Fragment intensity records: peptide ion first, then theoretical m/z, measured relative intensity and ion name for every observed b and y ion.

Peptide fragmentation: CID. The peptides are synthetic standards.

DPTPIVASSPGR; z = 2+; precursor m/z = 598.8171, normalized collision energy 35
mass:984.547 int:5.00 assignment:y10
mass:883.500 int:100.00 assignment:y9
mass:868.441 int:4.00 assignment:b9
mass:786.447 int:6.00 assignment:y8
mass:781.409 int:8.00 assignment:b8
mass:694.377 int:11.00 assignment:b7
mass:673.363 int:25.00 assignment:y7
mass:623.340 int:17.00 assignment:b6
mass:574.294 int:38.99 assignment:y6
mass:541.304 int:9.00 assignment:y11 2+
mass:524.271 int:9.00 assignment:b5
mass:503.257 int:18.99 assignment:y5
mass:492.777 int:46.00 assignment:y10 2+
mass:442.253 int:35.01 assignment:y9 2+
mass:416.225 int:13.00 assignment:y4
mass:411.187 int:3.00 assignment:b4
mass:393.727 int:2.00 assignment:y8 2+
mass:329.193 int:9.00 assignment:y3
mass:314.135 int:32.01 assignment:b3
mass:213.087 int:3.00 assignment:b2
mass:175.119 int:2.00 assignment:y1

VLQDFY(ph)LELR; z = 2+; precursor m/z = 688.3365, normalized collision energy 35
mass:1201.554 int:9.00 assignment:b9
mass:1163.513 int:8.00 assignment:y8
mass:1088.470 int:7.00 assignment:b8
mass:1035.455 int:41.99 assignment:y7
mass:959.427 int:8.00 assignment:b7
mass:920.428 int:17.00 assignment:y6
mass:846.343 int:4.00 assignment:b6
mass:773.359 int:25.00 assignment:y5
mass:638.802 int:41.99 assignment:y9 2+
mass:603.314 int:31.01 assignment:b5
mass:582.260 int:100.00 assignment:y8 2+
mass:530.330 int:18.99 assignment:y4
mass:518.231 int:2.00 assignment:y7 2+
mass:460.717 int:6.00 assignment:y6 2+
mass:456.245 int:9.00 assignment:b4
mass:417.246 int:7.00 assignment:y3
mass:387.183 int:4.00 assignment:y5 2+
mass:341.218 int:8.00 assignment:b3
mass:288.203 int:13.00 assignment:y2
mass:213.160 int:5.00 assignment:b2

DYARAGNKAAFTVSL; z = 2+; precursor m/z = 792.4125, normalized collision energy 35
mass:1365.691 int:2.00 assignment:b13
mass:1266.623 int:5.00 assignment:b12
mass:1234.690 int:2.00 assignment:y12
mass:1165.575 int:32.01 assignment:b11
mass:1078.589 int:4.00 assignment:y11
mass:1018.506 int:37.99 assignment:b10
mass:1007.552 int:3.00 assignment:y10
mass:950.531 int:1.00 assignment:y9
mass:947.469 int:36.01 assignment:b9
mass:876.432 int:37.01 assignment:b8
mass:836.488 int:4.00 assignment:y8
mass:748.337 int:32.01 assignment:b7
mass:734.899 int:100.00 assignment:y14 2+
mass:726.865 int:56.01 assignment:b14 2+
mass:708.393 int:7.00 assignment:y7
mass:683.349 int:62.99 assignment:b13 2+
mass:653.367 int:9.00 assignment:y13 2+
mass:637.356 int:4.00 assignment:y6
mass:634.294 int:11.00 assignment:b6
mass:633.815 int:13.00 assignment:b12 2+
mass:617.849 int:8.00 assignment:y12 2+
mass:583.291 int:17.00 assignment:b11 2+
mass:577.273 int:18.99 assignment:b5
mass:566.318 int:7.00 assignment:y5
mass:539.798 int:2.00 assignment:y11 2+
mass:509.757 int:9.00 assignment:b10 2+
mass:506.236 int:29.00 assignment:b4
mass:474.238 int:5.00 assignment:b9 2+
mass:438.720 int:2.00 assignment:b8 2+
mass:419.250 int:6.00 assignment:y4
mass:418.747 int:4.00 assignment:y8 2+
mass:374.672 int:2.00 assignment:b7 2+
mass:350.135 int:3.00 assignment:b3
mass:318.202 int:2.00 assignment:y3
mass:279.098 int:6.00 assignment:b2

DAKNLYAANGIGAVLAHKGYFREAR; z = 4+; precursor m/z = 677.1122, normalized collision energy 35
mass:1082.574 int:4.00 assignment:y20 2+
mass:1018.495 int:6.00 assignment:b10
mass:1001.042 int:6.00 assignment:y19 2+
mass:965.524 int:7.00 assignment:y18 2+
mass:961.474 int:2.00 assignment:b9
mass:930.005 int:6.00 assignment:y17 2+
mass:904.494 int:2.00 assignment:b18 2+
mass:898.453 int:2.00 assignment:y7
mass:872.984 int:17.00 assignment:y16 2+
mass:864.138 int:5.00 assignment:y24 3+
mass:847.431 int:5.00 assignment:b8
mass:844.473 int:15.00 assignment:y15 2+
mass:841.432 int:5.00 assignment:y6
mass:840.447 int:3.00 assignment:b17 2+
mass:820.764 int:10.00 assignment:b23 3+
mass:797.761 int:18.01 assignment:y22 3+
mass:787.931 int:100.00 assignment:y14 2+
mass:777.750 int:4.00 assignment:b22 3+
mass:776.394 int:7.00 assignment:b7
mass:771.917 int:8.00 assignment:b16 2+
mass:759.420 int:17.00 assignment:y13 2+
mass:736.399 int:3.00 assignment:b15 2+
mass:725.716 int:3.00 assignment:b21 3+
mass:723.902 int:18.01 assignment:y12 2+
mass:722.052 int:21.00 assignment:y20 3+
mass:705.357 int:8.00 assignment:b6
mass:667.697 int:10.00 assignment:y19 3+
mass:644.018 int:20.00 assignment:y18 3+
mass:630.323 int:12.00 assignment:b13 2+
mass:622.339 int:5.00 assignment:b19 3+
mass:620.339 int:13.00 assignment:y17 3+
mass:617.826 int:17.00 assignment:y10 2+
mass:603.332 int:3.00 assignment:b18 3+
mass:594.804 int:3.00 assignment:b12 2+
mass:582.307 int:14.00 assignment:y9 2+
mass:566.293 int:3.00 assignment:b11 2+
mass:563.318 int:6.00 assignment:y15 3+
mass:560.634 int:2.00 assignment:b17 3+
mass:542.293 int:5.00 assignment:b5
mass:531.300 int:1.00 assignment:y4
mass:525.623 int:8.00 assignment:y14 3+
mass:513.778 int:3.00 assignment:y8 2+
mass:509.751 int:9.00 assignment:b10 2+
mass:506.616 int:3.00 assignment:y13 3+
mass:482.937 int:2.00 assignment:y12 3+
mass:481.241 int:2.00 assignment:b9 2+
mass:449.730 int:4.00 assignment:y7 2+
mass:429.209 int:3.00 assignment:b4
mass:412.220 int:3.00 assignment:y10 3+
mass:388.701 int:1.00 assignment:b7 2+
mass:339.688 int:2.00 assignment:y5 2+
mass:315.166 int:2.00 assignment:b3
mass:266.154 int:2.00 assignment:y4 2+
mass:246.156 int:3.00 assignment:y2

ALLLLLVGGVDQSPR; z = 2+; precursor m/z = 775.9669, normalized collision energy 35
mass:1279.762 int:18.99 assignment:b13
mass:1192.730 int:26.00 assignment:b12
mass:1140.637 int:8.00 assignment:y11
mass:1064.671 int:9.00 assignment:b11
mass:1027.553 int:18.01 assignment:y10
mass:949.644 int:33.01 assignment:b10
mass:914.469 int:29.00 assignment:y9
mass:850.576 int:16.00 assignment:b9
mass:815.401 int:96.00 assignment:y8
mass:793.555 int:33.01 assignment:b8
mass:758.379 int:100.00 assignment:y7
mass:740.448 int:6.00 assignment:y14 2+
mass:736.533 int:66.02 assignment:b7
mass:701.358 int:17.00 assignment:y6
mass:683.906 int:5.00 assignment:y13 2+
mass:637.465 int:33.01 assignment:b6
mass:627.364 int:5.00 assignment:y12 2+
mass:602.289 int:38.99 assignment:y5
mass:570.822 int:4.00 assignment:y11 2+
mass:524.381 int:17.00 assignment:b5
mass:514.280 int:1.00 assignment:y10 2+
mass:487.262 int:10.00 assignment:y4
mass:457.738 int:2.00 assignment:y9 2+
mass:411.297 int:9.00 assignment:b4
mass:359.204 int:26.00 assignment:y3
mass:298.213 int:3.00 assignment:b3
mass:272.172 int:13.00 assignment:y2

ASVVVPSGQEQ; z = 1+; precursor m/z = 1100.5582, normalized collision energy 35
mass:954.489 int:100.00 assignment:b10
mass:843.421 int:5.00 assignment:y8
mass:825.446 int:7.00 assignment:b9
mass:697.388 int:5.00 assignment:b8
mass:645.284 int:9.00 assignment:y6
mass:640.366 int:5.00 assignment:b7
mass:553.334 int:5.00 assignment:b6
mass:456.282 int:3.00 assignment:b5

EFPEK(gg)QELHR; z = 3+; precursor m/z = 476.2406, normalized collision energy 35
mass:682.363 int:2.00 assignment:y5
mass:575.802 int:100.00 assignment:y8 2+
mass:554.305 int:6.00 assignment:y4
mass:527.275 int:10.00 assignment:y7 2+
mass:462.754 int:12.00 assignment:y6 2+
mass:425.262 int:12.00 assignment:y3
mass:341.685 int:4.00 assignment:y5 2+
mass:312.178 int:6.00 assignment:y2
mass:277.118 int:6.00 assignment:b2
mass:213.135 int:2.00 assignment:y3 2+
mass:175.119 int:2.00 assignment:y1

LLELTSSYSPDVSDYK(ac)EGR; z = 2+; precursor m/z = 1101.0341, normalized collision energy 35
mass:1969.928 int:1.00 assignment:b17
mass:1840.885 int:1.00 assignment:b16
mass:1732.766 int:6.00 assignment:y15
mass:1670.780 int:2.00 assignment:b15
mass:1631.718 int:13.00 assignment:y14
mass:1544.686 int:13.00 assignment:y13
mass:1507.716 int:2.00 assignment:b14
mass:1457.654 int:22.00 assignment:y12
mass:1392.689 int:1.00 assignment:b13
mass:1305.657 int:8.00 assignment:b12
mass:1294.591 int:83.98 assignment:y11
mass:1207.559 int:100.00 assignment:y10
mass:1206.589 int:3.00 assignment:b11
mass:1110.506 int:3.00 assignment:y9
mass:995.479 int:15.00 assignment:y8
mass:994.509 int:12.00 assignment:b9
mass:987.950 int:2.00 assignment:y17 2+
mass:923.429 int:7.00 assignment:y16 2+
mass:907.477 int:8.00 assignment:b8
mass:896.411 int:39.99 assignment:y7
mass:866.887 int:2.00 assignment:y15 2+
mass:809.379 int:8.00 assignment:y6
mass:744.414 int:3.00 assignment:b7
mass:694.352 int:9.00 assignment:y5
mass:657.382 int:2.00 assignment:b6
mass:570.350 int:3.00 assignment:b5
mass:531.289 int:5.00 assignment:y4
mass:469.302 int:2.00 assignment:b4
mass:361.183 int:2.00 assignment:y3
mass:356.218 int:2.00 assignment:b3

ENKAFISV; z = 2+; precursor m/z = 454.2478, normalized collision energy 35
mass:790.409 int:12.82 assignment:b7
mass:703.377 int:24.35 assignment:b6
mass:664.403 int:3.85 assignment:y6
mass:590.293 int:5.13 assignment:b5
mass:536.308 int:3.85 assignment:y5
mass:465.271 int:10.25 assignment:y4
mass:443.225 int:2.56 assignment:b4
mass:395.708 int:15.38 assignment:b7 2+
mass:372.188 int:3.85 assignment:b3
mass:318.202 int:20.51 assignment:y3
mass:244.093 int:1.28 assignment:b2
mass:205.118 int:100.00 assignment:y2

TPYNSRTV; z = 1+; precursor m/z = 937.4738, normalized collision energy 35
mass:836.426 int:43.99 assignment:y7
mass:820.395 int:47.00 assignment:b7
mass:739.373 int:39.99 assignment:y6
mass:719.347 int:100.00 assignment:b6
mass:576.310 int:28.00 assignment:y5
mass:563.246 int:10.00 assignment:b5
mass:476.214 int:10.00 assignment:b4
mass:462.267 int:17.00 assignment:y4
mass:375.235 int:21.00 assignment:y3
mass:362.171 int:7.00 assignment:b3

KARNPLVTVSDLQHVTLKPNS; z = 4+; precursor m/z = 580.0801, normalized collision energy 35
mass:1095.105 int:1.00 assignment:y20 2+
mass:1023.558 int:2.00 assignment:y9
mass:981.536 int:2.00 assignment:y18 2+
mass:979.605 int:2.00 assignment:b9
mass:937.036 int:7.00 assignment:b17 2+
mass:895.500 int:7.00 assignment:y8
mass:880.536 int:6.00 assignment:b8
mass:875.989 int:2.00 assignment:y16 2+
mass:829.970 int:1.00 assignment:b15 2+
mass:819.446 int:70.02 assignment:y15 2+
mass:780.436 int:14.00 assignment:b14 2+
mass:779.489 int:18.01 assignment:b7
mass:769.912 int:100.00 assignment:y14 2+
mass:758.441 int:14.00 assignment:y7
mass:738.090 int:11.00 assignment:b20 3+
mass:730.406 int:26.00 assignment:y20 3+
mass:719.388 int:28.00 assignment:y13 2+
mass:711.907 int:18.99 assignment:b13 2+
mass:706.727 int:5.00 assignment:y19 3+
mass:700.076 int:3.00 assignment:b19 3+
mass:680.420 int:12.00 assignment:b6
mass:669.854 int:72.02 assignment:y12 2+
mass:667.725 int:3.00 assignment:b18 3+
mass:659.372 int:30.00 assignment:y6
mass:654.693 int:3.00 assignment:y18 3+
mass:647.878 int:6.00 assignment:b12 2+
mass:626.338 int:11.00 assignment:y11 2+
mass:625.027 int:3.00 assignment:b17 3+
mass:616.679 int:2.00 assignment:y17 3+
mass:591.336 int:17.00 assignment:b11 2+
mass:587.332 int:2.00 assignment:b16 3+
mass:584.328 int:2.00 assignment:y16 3+
mass:568.825 int:21.00 assignment:y10 2+
mass:567.336 int:16.00 assignment:b5
mass:558.325 int:12.00 assignment:y5
mass:553.649 int:28.00 assignment:b15 3+
mass:533.822 int:8.00 assignment:b10 2+
mass:520.627 int:36.01 assignment:b14 3+
mass:513.611 int:21.00 assignment:y14 3+
mass:512.283 int:7.00 assignment:y9 2+
mass:490.306 int:22.00 assignment:b9 2+
mass:479.928 int:6.00 assignment:y13 3+
mass:474.940 int:4.00 assignment:b13 3+
mass:470.283 int:13.00 assignment:b4
mass:448.253 int:17.00 assignment:y8 2+
mass:446.905 int:3.00 assignment:y12 3+
mass:445.241 int:8.00 assignment:y4
mass:440.772 int:20.00 assignment:b8 2+
mass:432.254 int:7.00 assignment:b12 3+
mass:417.895 int:2.00 assignment:y11 3+
mass:394.559 int:1.00 assignment:b11 3+
mass:390.248 int:52.98 assignment:b7 2+
mass:356.240 int:2.00 assignment:b3
mass:341.858 int:5.00 assignment:y9 3+
mass:340.714 int:37.99 assignment:b6 2+
mass:327.206 int:7.00 assignment:b9 3+
mass:317.146 int:14.00 assignment:y3
mass:299.171 int:2.00 assignment:y8 3+
mass:284.172 int:3.00 assignment:b5 2+
mass:227.478 int:2.00 assignment:b6 3+
mass:220.093 int:1.00 assignment:y2

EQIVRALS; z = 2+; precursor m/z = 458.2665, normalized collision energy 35
mass:810.483 int:5.55 assignment:b7
mass:697.399 int:5.55 assignment:b6
mass:658.425 int:33.33 assignment:y6
mass:545.341 int:44.43 assignment:y5
mass:446.272 int:100.00 assignment:y4
mass:405.745 int:69.43 assignment:b7 2+
mass:393.745 int:2.78 assignment:y7 2+
mass:371.193 int:11.11 assignment:b3
mass:329.716 int:5.55 assignment:y6 2+
mass:313.685 int:27.78 assignment:b5 2+
mass:290.171 int:5.55 assignment:y3
mass:258.108 int:11.11 assignment:b2
mass:219.134 int:11.11 assignment:y2